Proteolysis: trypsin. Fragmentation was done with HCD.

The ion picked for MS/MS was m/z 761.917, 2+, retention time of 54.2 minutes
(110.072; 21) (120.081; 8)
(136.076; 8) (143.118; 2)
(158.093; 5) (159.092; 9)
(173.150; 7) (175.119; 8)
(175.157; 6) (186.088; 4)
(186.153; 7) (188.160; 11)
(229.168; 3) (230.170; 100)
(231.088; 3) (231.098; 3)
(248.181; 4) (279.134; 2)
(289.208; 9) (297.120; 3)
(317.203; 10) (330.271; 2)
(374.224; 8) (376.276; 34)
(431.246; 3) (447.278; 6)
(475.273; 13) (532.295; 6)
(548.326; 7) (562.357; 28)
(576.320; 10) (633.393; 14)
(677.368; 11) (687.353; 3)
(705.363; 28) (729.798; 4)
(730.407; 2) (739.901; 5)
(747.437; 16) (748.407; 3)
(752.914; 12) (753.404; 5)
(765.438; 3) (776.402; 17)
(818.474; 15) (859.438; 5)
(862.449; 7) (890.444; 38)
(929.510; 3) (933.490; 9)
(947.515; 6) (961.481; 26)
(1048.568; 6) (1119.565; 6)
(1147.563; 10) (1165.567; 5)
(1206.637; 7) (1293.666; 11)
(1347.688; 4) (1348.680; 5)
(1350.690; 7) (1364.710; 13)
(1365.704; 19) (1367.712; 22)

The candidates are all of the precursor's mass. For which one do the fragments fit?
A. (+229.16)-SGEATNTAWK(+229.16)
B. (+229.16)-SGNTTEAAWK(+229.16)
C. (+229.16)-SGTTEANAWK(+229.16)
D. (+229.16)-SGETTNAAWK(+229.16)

C, that is, (+229.16)-SGTTEANAWK(+229.16). Count of matched b and y ions: 10 for A, 9 for B, 17 for C and 11 for D.

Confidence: confident, 99%
Fragment assignments:
internal AN-CO: 158.093
imm W: 159.092
internal AN: 186.088
tag ion: 230.170
internal TE: 231.098
a1: 289.208
b1: 317.203
b2: 374.224
y1: 376.276
a3: 447.278
b3: 475.273
a4: 548.326
y2: 562.357
b4: 576.320
y3: 633.393
a5: 677.368
b5-H2O: 687.353
b5: 705.363
y4-NH3: 730.407
y4: 747.437
a6: 748.407
precursor-H2O(2+): 752.914
precursor-NH3(2+): 753.404
b6: 776.402
y5: 818.474
a7: 862.449
b7: 890.444
y6-H2O: 929.510
a8: 933.490
y6: 947.515
b8: 961.481
y7: 1048.568
a9: 1119.565
b9: 1147.563
y9: 1206.637